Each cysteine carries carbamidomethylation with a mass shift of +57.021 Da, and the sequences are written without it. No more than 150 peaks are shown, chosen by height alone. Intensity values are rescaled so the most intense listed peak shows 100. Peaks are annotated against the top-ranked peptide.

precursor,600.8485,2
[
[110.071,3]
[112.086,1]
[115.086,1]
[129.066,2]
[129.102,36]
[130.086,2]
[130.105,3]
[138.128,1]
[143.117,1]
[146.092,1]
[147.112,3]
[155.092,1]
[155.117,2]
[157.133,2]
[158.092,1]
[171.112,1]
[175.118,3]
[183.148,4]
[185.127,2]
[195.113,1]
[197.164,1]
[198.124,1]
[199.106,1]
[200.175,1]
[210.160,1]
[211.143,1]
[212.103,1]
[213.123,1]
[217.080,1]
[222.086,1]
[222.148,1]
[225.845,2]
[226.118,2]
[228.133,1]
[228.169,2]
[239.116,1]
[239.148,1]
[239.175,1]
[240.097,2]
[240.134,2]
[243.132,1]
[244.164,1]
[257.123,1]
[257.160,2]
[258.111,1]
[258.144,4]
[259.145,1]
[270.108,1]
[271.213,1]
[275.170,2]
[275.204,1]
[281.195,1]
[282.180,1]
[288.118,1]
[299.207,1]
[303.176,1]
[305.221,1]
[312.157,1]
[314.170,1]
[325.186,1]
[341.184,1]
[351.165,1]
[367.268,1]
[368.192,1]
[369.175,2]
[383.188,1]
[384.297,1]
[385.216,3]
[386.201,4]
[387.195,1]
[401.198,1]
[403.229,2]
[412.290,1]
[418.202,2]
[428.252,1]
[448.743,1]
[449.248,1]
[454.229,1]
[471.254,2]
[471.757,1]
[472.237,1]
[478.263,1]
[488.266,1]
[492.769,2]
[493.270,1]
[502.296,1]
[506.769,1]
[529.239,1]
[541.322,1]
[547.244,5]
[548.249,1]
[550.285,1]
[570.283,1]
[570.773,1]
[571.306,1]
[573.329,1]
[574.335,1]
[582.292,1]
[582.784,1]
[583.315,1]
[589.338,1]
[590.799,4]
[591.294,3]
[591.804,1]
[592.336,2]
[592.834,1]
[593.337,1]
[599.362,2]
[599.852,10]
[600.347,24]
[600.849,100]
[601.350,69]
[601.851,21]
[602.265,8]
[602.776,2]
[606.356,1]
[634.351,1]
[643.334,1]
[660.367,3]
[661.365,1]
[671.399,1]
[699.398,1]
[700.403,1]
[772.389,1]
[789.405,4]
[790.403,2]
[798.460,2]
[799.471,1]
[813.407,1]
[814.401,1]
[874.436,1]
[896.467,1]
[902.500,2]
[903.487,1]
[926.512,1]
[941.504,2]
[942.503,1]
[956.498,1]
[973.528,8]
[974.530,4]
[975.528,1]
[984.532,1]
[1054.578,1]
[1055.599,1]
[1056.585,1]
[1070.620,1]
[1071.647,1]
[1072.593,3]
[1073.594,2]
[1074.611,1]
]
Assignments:
129.102	y1-H2O
130.086	y1-NH3
130.105	y1-H2O 13C
147.112	y1
200.175	a2
210.160	b2-H2O
211.143	b2-NH3
228.169	b2
257.160	y2-H2O
258.144	y2-NH3
259.145	y2-NH3 13C
270.108	internal-ESA-H2O
271.213	a3
275.170	y2
281.195	b3-H2O
282.180	b3-NH3
288.118	internal-ESA
299.207	b3
314.170	internal-AIE
384.297	a4
385.216	y3-H2O
386.201	y3-NH3
401.198	internal-AIES
403.229	y3
412.290	b4
478.263	y9-H2O^2
502.296	y4
573.329	y5
574.335	y5 13C
592.336	precursor-NH3^2
592.834	precursor-NH3^2 13C
593.337	precursor-NH3^2 13C2
600.849	precursor^2
601.350	precursor^2 13C
601.851	precursor^2 13C2
643.334	y6-NH3
660.367	y6
661.365	y6 13C
699.398	b7
700.403	b7 13C
772.389	y7-NH3
789.405	y7
790.403	y7 13C
798.460	b8
799.471	b8 13C
902.500	y8
926.512	b9
956.498	y9-NH3
973.528	y9
974.530	y9 13C
975.528	y9 13C2
1054.578	b10
1072.593	y10
1073.594	y10 13C
Putative peptide: KVAIESAVQQK
Probability correct: 99%
Other possibilities: none
Chemical formula: C52H93N15O17
Monoisotopic mass: 1199.6874 Da
Share of listed intensity explained: 68%
Cleavages seen: 10 of 10
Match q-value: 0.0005
Species: Homo sapiens
Neutral mass: 1199.682 Da
Residues whose order the peaks leave open: none

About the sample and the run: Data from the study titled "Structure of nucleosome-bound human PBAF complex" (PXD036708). Organism(s): Homo sapiens. Recorded for this sample: strain: Expi293F; material: purified recombinant PBAF complex bound to acetylated nucleosome; treatment: DSS cross-linking with ADP-BeF3. The peptides come from proteins digested with trypsin. Note that the data were acquired on Q Exactive with HCD fragmentation.